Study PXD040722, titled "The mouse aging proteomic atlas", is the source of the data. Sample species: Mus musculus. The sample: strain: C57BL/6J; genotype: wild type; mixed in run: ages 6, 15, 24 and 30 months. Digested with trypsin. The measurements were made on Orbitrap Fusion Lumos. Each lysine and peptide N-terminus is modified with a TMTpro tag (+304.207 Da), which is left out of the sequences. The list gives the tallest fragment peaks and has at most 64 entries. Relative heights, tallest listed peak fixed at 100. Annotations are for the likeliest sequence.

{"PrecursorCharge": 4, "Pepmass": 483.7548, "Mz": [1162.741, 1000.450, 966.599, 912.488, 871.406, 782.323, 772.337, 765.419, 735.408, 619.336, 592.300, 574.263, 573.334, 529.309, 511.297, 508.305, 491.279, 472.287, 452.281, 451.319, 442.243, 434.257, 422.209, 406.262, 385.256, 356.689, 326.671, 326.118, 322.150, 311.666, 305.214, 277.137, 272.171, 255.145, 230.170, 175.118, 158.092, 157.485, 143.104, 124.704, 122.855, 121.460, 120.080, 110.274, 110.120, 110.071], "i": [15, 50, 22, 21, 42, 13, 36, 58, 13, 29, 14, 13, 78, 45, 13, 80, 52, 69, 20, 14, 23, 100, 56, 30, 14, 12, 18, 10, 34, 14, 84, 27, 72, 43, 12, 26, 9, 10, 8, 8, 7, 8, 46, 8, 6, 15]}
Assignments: 175.118 y1 +R, 272.171 y2 +P, 385.256 y3 +L, 472.287 y4 +S, 573.334 y5 +T, 434.257 b1 +E, 491.279 b2 +G, 619.336 b3 +Q, 772.337 b4 +E[Cation:Al], 871.406 b5 +V, 1000.450 b6 +E, 158.092 y1-NH3, 255.145 y2-NH3, 406.262 a1, 120.080 Imm-F, 305.214 intact tag
Call: EGQEVEFLVTSLPR and an aluminium ion in place of three protons (+23.958 Da), position not fixed by the fragments (90%)
Protein match: Laminin subunit beta-2 (Lamb2, Q61292)
Protein's organism: Mus musculus
Measured neutral mass: 1930.990 Da